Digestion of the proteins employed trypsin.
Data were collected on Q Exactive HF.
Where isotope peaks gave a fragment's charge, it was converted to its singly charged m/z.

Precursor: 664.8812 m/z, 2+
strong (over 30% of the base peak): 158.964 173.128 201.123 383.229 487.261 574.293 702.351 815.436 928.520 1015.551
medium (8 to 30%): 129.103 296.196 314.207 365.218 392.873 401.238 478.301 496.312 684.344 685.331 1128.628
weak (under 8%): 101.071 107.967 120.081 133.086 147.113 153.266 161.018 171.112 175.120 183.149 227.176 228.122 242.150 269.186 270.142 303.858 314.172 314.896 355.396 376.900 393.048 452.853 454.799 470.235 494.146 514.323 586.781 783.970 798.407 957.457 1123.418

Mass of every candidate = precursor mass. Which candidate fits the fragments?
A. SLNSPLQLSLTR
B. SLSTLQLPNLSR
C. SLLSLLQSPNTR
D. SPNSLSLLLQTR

Candidate C.

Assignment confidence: 0.99
Fragment annotation: 175.120 y1; 487.261 y4; 574.293 y5; 702.351 y6; 815.436 y7; 928.520 y8; 1015.551 y9; 1128.628 y10; 201.123 b2; 314.207 b3; 401.238 b4; 514.323 b5; 470.235 y4-17; 684.344 y6-18; 685.331 y6-17; 798.407 y7-17; 296.196 b3-18; 383.229 b4-18; 496.312 b5-18; 173.128 a2; 227.176 int LL; 242.150 int LQ; 101.071 imm(Q)